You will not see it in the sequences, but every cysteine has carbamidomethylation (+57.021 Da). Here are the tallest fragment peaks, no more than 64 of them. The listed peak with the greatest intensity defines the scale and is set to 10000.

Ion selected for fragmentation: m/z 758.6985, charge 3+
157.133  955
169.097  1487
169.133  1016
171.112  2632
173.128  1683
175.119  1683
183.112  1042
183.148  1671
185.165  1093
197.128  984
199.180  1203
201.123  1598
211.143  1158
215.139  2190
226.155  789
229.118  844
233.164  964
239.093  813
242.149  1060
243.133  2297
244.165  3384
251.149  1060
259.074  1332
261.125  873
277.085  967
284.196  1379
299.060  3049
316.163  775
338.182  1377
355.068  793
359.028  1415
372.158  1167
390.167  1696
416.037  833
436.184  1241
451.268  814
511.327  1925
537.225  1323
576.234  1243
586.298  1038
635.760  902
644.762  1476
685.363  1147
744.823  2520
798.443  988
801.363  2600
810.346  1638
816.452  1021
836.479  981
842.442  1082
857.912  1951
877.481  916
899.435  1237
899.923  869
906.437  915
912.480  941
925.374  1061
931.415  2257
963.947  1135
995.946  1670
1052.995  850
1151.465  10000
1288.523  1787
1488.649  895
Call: GIIEM(+15.99)LLSLHPEDCLTCEK
How sure: high
PTMs: oxidation on M5 | Formula: C96H160N24O33S3 | Backbone bonds with an ion: 12 of 18 | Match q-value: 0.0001 | Residues the ladder does not order: G1-I2, S8-L9, P11-E12, C14-L15, C17-K19
Assignments: 171.11: b2, 284.20: b3, 338.18: internal-SLH, 372.16: internal-IEM(+15.99)-H2O, 390.17: internal-IEM(+15.99), 436.18: y3, 537.23: y4, 576.23: y9++, 635.76: y10-H2O++, 644.76: y10++, 744.82: y12++, 801.36: y13++, 810.35: y6, 857.91: y14++, 925.37: y7, 931.42: y15++, 963.95: y16-CH4SO++, 995.95: y16++, 1151.47: y9, 1288.52: y10, 1488.65: y12

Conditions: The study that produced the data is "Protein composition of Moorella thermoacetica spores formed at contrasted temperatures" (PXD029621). The analysed material came from Moorella thermoacetica ATCC 39073. Spores lysed by bead beating, proteins given a short SDS-PAGE migration and in-gel trypsin digestion; nanoLC C18 75-min gradient on a Q Exactive Plus, data-dependent HCD, label-free spectral counting. The sample: strain: ATCC 39073; material: spores; treatment: sporulation at 55 °C; medium: meat liver agar; extract: total spore protein extract. Digestion was done with trypsin. Mass spectrometer: Exactive Plus. Fragmentation method: HCD.